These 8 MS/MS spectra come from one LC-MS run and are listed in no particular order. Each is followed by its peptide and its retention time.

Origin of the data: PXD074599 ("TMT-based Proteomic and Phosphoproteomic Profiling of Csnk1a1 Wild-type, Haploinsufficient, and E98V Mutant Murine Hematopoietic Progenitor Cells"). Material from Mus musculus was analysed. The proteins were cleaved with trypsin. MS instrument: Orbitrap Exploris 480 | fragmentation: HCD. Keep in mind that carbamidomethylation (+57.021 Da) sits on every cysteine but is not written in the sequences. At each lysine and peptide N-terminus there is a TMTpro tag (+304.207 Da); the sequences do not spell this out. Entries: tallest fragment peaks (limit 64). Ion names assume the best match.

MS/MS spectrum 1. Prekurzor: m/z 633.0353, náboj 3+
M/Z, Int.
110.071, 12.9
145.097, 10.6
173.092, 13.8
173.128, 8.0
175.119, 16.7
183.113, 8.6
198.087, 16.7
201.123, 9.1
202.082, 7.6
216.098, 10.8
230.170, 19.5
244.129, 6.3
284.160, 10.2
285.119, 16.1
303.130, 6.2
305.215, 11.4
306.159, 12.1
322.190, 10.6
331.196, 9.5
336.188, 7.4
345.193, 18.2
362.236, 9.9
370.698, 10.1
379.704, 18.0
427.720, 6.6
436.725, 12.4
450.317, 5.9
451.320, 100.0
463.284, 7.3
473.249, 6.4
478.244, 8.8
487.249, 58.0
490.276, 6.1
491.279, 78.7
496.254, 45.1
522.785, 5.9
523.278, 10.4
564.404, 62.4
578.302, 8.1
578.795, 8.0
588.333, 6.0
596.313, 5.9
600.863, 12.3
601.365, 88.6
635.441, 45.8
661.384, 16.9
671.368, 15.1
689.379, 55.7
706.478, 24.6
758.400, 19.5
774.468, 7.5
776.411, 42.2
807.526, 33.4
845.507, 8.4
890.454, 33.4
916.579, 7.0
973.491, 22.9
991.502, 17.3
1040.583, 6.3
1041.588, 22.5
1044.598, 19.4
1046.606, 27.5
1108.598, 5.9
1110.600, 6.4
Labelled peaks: y1 at 451.32, y2 at 564.40, y3 at 635.44, y4 at 706.48, y5 at 807.53, b1 at 362.24, b2 at 491.28, b3 at 588.33, b4 at 689.38, b5 at 776.41, b6 at 890.45, b7 at 991.50, b4-H2O at 671.37, b5-H2O at 758.40, b7-H2O at 973.49, a2 at 463.28, a4 at 661.38, TA-CO internal at 145.10, TA internal at 173.09, TV-CO internal at 173.13, TV-H2O internal at 183.11, NT-H2O internal at 198.09, TV internal at 201.12, SN internal at 202.08, NT internal at 216.10, TAA internal at 244.13, TSN-H2O internal at 285.12, TSN internal at 303.13, intact tag at 305.22
Plausible peptides:
1. GEPTSNTVTAAIK (99%)
Retention time: 11.5 min

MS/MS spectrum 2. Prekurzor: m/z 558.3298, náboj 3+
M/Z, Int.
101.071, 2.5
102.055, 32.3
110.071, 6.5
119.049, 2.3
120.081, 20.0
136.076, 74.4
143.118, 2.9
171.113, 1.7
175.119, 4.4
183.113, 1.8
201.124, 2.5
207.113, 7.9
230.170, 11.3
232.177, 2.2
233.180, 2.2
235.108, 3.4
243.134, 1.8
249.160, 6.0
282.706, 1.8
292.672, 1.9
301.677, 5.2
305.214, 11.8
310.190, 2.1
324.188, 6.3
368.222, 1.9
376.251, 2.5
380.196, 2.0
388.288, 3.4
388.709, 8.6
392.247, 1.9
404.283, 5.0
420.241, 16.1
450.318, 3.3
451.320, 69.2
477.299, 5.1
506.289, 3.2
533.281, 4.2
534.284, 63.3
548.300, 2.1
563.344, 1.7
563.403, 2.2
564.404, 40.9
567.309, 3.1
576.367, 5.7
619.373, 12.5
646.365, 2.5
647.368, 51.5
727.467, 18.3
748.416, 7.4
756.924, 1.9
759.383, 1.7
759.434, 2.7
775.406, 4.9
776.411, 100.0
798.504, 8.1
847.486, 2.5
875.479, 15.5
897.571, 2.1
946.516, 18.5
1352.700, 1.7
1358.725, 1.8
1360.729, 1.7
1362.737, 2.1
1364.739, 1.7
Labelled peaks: y1 at 451.32, y2 at 564.40, y2++ at 282.71, y3 at 727.47, y4 at 798.50, y5 at 897.57, b1 at 420.24, b2 at 534.28, b3 at 647.37, b4 at 776.41, b5 at 875.48, b6 at 946.52, b4-NH3 at 759.38, a1 at 392.25, a2 at 506.29, a3 at 619.37, a4 at 748.42, a5 at 847.49, VA-CO internal at 143.12, VA internal at 171.11, AY-CO internal at 207.11, AY internal at 235.11, IE internal at 243.13, immonium E at 102.06, immonium Y at 136.08, intact tag at 305.21
Plausible peptides:
1. DNIEVAYLK (99%)
Retention time: 14.7 min

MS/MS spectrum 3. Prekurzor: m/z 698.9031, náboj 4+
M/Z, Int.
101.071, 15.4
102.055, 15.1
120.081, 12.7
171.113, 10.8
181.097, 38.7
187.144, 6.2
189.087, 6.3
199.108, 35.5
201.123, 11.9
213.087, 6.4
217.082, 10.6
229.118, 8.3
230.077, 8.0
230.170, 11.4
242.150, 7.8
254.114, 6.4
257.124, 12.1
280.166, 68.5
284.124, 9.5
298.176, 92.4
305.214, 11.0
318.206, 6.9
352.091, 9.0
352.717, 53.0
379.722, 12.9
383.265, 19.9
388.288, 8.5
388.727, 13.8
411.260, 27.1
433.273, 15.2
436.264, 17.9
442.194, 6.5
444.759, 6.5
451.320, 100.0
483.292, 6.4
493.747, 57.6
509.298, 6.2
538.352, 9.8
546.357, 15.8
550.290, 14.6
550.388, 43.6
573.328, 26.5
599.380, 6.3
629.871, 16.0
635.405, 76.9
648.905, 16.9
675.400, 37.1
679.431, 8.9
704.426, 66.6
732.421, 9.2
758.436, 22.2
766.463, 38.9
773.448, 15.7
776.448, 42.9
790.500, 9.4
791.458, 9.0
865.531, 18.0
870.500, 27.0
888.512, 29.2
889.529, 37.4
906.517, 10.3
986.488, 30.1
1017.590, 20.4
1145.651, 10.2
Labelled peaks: y1 at 451.32, y2 at 550.39, y3 at 679.43, y4 at 766.46, y5 at 865.53, y14++ at 888.51, b1 at 433.27, b2 at 546.36, b3 at 675.40, b4 at 776.45, b5 at 889.53, b6 at 1017.59, b7 at 1145.65, b4-H2O at 758.44, DGG internal at 230.08, LQQL internal at 483.29, immonium Q at 101.07, immonium E at 102.06, intact tag at 305.21
Plausible peptides:
1. QIETLQQLVEVDGGIVSEVK (99%)
Retention time: 19.9 min

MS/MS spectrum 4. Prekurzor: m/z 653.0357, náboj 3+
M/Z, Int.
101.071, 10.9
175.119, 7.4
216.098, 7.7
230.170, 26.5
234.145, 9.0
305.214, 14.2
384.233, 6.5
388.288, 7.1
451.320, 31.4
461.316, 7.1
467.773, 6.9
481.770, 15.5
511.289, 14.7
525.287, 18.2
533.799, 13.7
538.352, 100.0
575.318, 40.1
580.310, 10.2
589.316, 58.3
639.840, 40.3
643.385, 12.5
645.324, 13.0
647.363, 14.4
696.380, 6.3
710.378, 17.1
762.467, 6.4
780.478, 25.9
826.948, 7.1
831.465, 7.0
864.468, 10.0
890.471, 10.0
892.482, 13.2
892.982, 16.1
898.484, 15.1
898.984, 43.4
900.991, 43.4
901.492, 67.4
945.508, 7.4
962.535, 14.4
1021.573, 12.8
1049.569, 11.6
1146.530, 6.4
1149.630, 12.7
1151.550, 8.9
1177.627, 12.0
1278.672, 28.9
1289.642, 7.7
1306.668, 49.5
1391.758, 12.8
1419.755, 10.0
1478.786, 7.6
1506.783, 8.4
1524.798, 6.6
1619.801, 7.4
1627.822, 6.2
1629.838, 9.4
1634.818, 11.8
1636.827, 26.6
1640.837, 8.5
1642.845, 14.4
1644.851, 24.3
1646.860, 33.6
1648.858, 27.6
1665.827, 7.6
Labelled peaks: y1 at 451.32, y2 at 538.35, y4 at 780.48, b1 at 461.32, b6 at 962.54, b6++ at 481.77, b7 at 1049.57, b7++ at 525.29, b8 at 1177.63, b8++ at 589.32, b9 at 1306.67, b10 at 1419.76, b10++ at 710.38, b11 at 1506.78, y4-H2O at 762.47, y11-H2O at 1478.79, b3-NH3 at 643.39, b5-NH3 at 831.47, b6-NH3 at 945.51, b8-H2O++ at 580.31, b9-NH3 at 1289.64, b9-NH3++ at 645.32, a7 at 1021.57, a8 at 1149.63, a9 at 1278.67, a10 at 1391.76, parent-NH3+++ at 647.36, immonium Q at 101.07, intact tag at 305.21
Plausible peptides:
1. RAQTSNSQEISK (99%)
Retention time: 5.4 min

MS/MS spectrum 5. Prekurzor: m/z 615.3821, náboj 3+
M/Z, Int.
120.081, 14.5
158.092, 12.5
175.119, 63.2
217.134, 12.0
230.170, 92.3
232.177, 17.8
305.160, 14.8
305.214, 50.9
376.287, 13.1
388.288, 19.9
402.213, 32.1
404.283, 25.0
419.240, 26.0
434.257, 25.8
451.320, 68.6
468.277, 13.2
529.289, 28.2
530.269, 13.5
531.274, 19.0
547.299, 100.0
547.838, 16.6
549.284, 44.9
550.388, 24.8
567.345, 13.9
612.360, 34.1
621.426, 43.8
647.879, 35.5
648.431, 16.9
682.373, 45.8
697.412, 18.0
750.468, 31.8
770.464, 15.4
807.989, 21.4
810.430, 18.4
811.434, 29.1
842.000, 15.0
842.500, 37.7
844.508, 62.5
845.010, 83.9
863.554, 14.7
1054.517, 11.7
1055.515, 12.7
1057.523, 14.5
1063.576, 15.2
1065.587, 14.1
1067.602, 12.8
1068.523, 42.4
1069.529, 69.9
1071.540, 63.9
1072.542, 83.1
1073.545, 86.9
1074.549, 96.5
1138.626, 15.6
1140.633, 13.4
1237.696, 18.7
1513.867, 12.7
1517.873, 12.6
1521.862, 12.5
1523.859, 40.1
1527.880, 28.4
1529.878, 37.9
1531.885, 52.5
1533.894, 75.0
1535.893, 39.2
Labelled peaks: y1 at 451.32, y2 at 550.39, y3 at 621.43, y4 at 750.47, y5 at 863.55, y6++ at 648.43, b1 at 434.26, b2 at 549.28, b4++ at 547.84, b5++ at 612.36, b6++ at 647.88, b7++ at 697.41, b2-H2O at 531.27, intact tag at 305.21
Plausible peptides:
1. EDKLEAVK (99%)
Retention time: 10.9 min

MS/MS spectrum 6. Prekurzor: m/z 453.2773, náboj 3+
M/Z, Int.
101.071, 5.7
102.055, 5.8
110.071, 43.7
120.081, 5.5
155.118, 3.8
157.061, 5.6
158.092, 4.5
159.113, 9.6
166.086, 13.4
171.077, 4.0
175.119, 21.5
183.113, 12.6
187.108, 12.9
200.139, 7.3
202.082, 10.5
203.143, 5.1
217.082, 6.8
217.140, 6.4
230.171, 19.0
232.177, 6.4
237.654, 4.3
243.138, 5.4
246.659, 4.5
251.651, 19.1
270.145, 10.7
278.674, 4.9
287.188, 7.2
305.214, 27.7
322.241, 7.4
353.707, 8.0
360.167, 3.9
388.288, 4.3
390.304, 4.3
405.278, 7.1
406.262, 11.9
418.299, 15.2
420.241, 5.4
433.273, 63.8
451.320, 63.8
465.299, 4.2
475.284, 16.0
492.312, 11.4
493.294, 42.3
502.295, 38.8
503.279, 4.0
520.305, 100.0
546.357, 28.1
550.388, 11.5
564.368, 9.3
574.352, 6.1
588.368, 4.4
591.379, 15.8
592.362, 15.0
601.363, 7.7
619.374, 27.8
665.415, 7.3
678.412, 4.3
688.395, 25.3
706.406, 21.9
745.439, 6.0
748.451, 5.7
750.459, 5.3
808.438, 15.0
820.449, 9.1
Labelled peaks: y1 at 451.32, y2 at 550.39, y3 at 665.42, y5++ at 433.27, b1 at 406.26, b2 at 493.29, b3 at 592.36, b5 at 808.44, y4-H2O at 748.45, b2-H2O at 475.28, b3-H2O at 574.35, a2 at 465.30, a3 at 564.37, intact tag at 305.21
Plausible peptides:
1. TSVTDVK (99%)
Retention time: 9.1 min

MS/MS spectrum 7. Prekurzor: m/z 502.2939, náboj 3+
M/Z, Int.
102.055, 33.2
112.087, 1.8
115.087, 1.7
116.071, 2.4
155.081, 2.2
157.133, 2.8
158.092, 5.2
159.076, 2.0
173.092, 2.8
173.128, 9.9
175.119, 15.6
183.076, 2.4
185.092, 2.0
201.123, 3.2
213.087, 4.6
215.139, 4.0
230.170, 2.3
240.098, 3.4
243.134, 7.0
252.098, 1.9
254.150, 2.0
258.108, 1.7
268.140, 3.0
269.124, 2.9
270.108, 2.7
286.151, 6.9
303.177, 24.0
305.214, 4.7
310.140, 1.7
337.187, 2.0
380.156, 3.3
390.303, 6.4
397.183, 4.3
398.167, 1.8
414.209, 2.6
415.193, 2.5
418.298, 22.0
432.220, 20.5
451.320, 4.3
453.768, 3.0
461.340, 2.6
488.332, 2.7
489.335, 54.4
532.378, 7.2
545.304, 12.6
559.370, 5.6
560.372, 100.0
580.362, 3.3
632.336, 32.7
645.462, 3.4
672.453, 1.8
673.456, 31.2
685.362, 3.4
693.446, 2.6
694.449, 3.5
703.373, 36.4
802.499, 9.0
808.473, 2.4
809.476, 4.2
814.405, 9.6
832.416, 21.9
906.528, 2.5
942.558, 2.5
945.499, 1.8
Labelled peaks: y1 at 175.12, y2 at 303.18, y3 at 432.22, y4 at 545.30, y5 at 632.34, y6 at 703.37, y7 at 832.42, y8 at 945.50, b1 at 418.30, b2 at 489.34, b3 at 560.37, b4 at 673.46, b5 at 802.50, y1-NH3 at 158.09, y2-NH3 at 286.15, y3-H2O at 414.21, y3-NH3 at 415.19, y6-H2O at 685.36, y7-H2O at 814.41, b7-H2O at 942.56, a1 at 390.30, a2 at 461.34, a3 at 532.38, a4 at 645.46, AS internal at 159.08, SI-CO internal at 173.13, SI internal at 201.12, LE-CO internal at 215.14, EQ-H2O internal at 240.10, LE internal at 243.13, EQ internal at 258.11, immonium E at 102.06, immonium R-NH3 at 112.09, intact tag at 305.21
Plausible peptides:
1. LAALEASIEQR (99%)
Retention time: 16.2 min

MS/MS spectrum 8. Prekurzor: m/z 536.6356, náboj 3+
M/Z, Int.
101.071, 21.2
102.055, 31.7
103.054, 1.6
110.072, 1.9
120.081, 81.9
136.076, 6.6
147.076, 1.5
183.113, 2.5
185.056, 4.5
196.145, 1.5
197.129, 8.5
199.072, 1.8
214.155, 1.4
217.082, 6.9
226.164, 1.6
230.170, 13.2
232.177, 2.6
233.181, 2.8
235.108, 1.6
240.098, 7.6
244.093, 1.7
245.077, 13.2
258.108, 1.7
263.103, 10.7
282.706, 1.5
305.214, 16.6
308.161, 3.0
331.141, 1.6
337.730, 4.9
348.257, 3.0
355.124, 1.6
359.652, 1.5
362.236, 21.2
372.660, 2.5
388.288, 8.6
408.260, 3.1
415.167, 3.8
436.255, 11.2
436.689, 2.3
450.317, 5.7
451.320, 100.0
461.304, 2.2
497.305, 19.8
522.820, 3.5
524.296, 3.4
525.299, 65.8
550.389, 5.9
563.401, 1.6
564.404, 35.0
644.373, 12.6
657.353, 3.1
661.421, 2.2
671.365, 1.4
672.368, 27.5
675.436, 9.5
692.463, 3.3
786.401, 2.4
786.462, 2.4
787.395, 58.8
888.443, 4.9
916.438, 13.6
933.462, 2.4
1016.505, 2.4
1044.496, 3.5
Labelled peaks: y1 at 451.32, y1++ at 226.16, y2 at 564.40, y2++ at 282.71, y3 at 692.46, b1 at 362.24, b2 at 525.30, b3 at 672.37, b4 at 787.40, b5 at 916.44, b6 at 1044.50, y3-NH3 at 675.44, a2 at 497.31, a3 at 644.37, a5 at 888.44, a6 at 1016.51, DE-CO internal at 217.08, FD-CO internal at 235.11, EQ-H2O internal at 240.10, DE internal at 245.08, EQ internal at 258.11, FD internal at 263.10, immonium Q at 101.07, immonium E at 102.06, immonium F at 120.08, immonium Y at 136.08, intact tag at 305.21
Plausible peptides:
1. GYFDEQLK (99%)
Retention time: 13.4 min